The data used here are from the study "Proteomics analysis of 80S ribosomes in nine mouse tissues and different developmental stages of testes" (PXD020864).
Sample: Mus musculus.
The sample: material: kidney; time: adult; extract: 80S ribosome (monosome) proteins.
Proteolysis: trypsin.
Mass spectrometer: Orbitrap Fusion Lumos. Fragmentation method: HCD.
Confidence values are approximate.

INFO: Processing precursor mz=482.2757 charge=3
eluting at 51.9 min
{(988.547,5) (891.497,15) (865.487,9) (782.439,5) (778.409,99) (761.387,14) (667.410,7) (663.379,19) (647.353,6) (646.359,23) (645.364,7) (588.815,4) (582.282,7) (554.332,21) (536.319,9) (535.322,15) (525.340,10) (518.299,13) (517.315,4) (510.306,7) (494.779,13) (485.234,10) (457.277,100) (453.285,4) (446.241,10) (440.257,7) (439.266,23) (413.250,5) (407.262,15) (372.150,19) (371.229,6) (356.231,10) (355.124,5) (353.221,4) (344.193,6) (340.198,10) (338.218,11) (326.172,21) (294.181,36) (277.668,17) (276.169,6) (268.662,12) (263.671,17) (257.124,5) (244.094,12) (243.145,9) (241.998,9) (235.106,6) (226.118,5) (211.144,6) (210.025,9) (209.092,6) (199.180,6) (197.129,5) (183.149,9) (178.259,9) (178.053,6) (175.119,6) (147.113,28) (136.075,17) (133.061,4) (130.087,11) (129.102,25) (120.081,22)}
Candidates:
1. NKLTPLDQQLFK | secure, 99%
Modifications: none | Elemental formula: C66H109N17O19 | Calculated mass: 1443.8086 Da | Matched intensity: 77% | Order taken from the database: N1-K2
Explained peaks:
y1 147.11
y2 294.18
y3 407.26
y4 535.32
y5 663.38
y6 778.41
y7 891.50
y8 988.55
y8++ 494.78
b2 243.15
b3 356.23
b4 457.28
b5 554.33
b5++ 277.67
b6 667.41
b7 782.44
y1-H2O 129.10
y1-NH3 130.09
y2-H2O 276.17
y4-H2O 517.32
y4-NH3 518.30
y5-NH3 646.36
y6-NH3 761.39
b2-NH3 226.12
b3-H2O 338.22
b4-H2O 439.27
b4-NH3 440.26
b5-H2O 536.32
b5-H2O++ 268.66
int PL-CO 183.15
int PL 211.14
int DQ 244.09
int QQ 257.12
int PLD 326.17
int DQQ 372.15
int LDQQ 485.23
F immonium 120.08